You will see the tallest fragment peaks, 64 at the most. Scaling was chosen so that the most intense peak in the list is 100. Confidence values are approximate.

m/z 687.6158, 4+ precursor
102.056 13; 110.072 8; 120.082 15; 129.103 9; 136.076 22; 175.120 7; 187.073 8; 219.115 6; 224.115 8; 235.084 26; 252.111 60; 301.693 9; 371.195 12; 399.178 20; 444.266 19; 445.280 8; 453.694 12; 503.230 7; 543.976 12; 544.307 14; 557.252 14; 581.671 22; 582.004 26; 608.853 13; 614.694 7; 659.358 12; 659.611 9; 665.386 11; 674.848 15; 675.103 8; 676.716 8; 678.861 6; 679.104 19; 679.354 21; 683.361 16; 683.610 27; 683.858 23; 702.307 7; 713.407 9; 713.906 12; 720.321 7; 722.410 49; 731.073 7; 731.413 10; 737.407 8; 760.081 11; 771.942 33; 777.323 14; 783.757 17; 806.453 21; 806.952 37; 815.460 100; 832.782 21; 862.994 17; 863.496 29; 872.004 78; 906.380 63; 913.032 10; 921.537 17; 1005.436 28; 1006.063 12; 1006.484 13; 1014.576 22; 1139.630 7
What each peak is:
  175.120 y1
  301.693 y5 2+
  731.413 y6
  444.266 y7 2+
  608.853 y10 2+
  665.386 y11 2+
  722.410 y12 2+
  771.942 y13 2+
  815.460 y14 2+
  543.976 y14 3+
  872.004 y15 2+
  581.671 y15 3+
  921.537 y16 2+
  614.694 y16 3+
  1014.576 y18 2+
  676.716 y18 3+
  731.073 y19 3+
  1139.630 y20 2+
  760.081 y20 3+
  783.757 y21 3+
  832.782 y22 3+
  252.111 b2
  399.178 b3
  557.252 b5
  720.321 b6
  906.380 b8
  453.694 b8 2+
  1005.436 b9
  503.230 b9 2+
  713.407 y6-H2O
  713.906 y12-NH3 2+
  806.453 y14-H2O 2+
  806.952 y14-NH3 2+
  862.994 y15-H2O 2+
  863.496 y15-NH3 2+
  913.032 y16-NH3 2+
  1006.063 y18-NH3 2+
  235.084 b2-NH3
  702.307 b6-H2O
  224.115 a2
  683.361 precursor-NH3 4+
  187.073 internal-GE
  219.115 internal-FA
  102.056 immonium E
  110.072 immonium H
  120.082 immonium F
  136.076 immonium Y
  544.307 y14 3+ isotope
  582.004 y15 3+ isotope
  683.610 precursor-NH3 4+ isotope
  683.858 precursor-NH3 4+ 2nd isotope
Likeliest peptide: NHFASYGEVLSVNLITDRETGRLR (firm)
Mods: none
Molecular formula: C119H191N37O38
Calculated mass: 2746.4151 Da
Error: +6.9 ppm
Intensity explained: 87%
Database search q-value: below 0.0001
Observed mass: 2746.434 Da
Stretches of unproven order: N1-H2, G7-E8, I15-D17, T20-L23

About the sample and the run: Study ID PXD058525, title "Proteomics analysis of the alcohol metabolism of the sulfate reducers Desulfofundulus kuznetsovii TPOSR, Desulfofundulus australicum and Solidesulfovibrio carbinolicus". Label-free proteomics of sulfate-reducing bacteria grown on different alcohols as electron donors, with lactate as a non-alcohol control, to identify the alcohol dehydrogenases and aldehyde oxidoreductases used. Desulfofundulus kuznetsovii TPOSR was grown on methanol, ethanol, propanediols, butanol, pentanol and heptanol, with and without cobalt and vitamin B12. Desulfofundulus australicum and Solidesulfovibrio carbinolicus were grown on methanol, ethanol and lactate, in biological triplicates. Conditions of this sample: material: cells; genotype: wild type; treatment: electron donor: ethanol; dose: 20 mM; medium: sulfate basal medium with cobalt and vitamin B12; time: mid-exponential phase. Enzyme: trypsin. Acquisition: HCD on Orbitrap Exploris 480.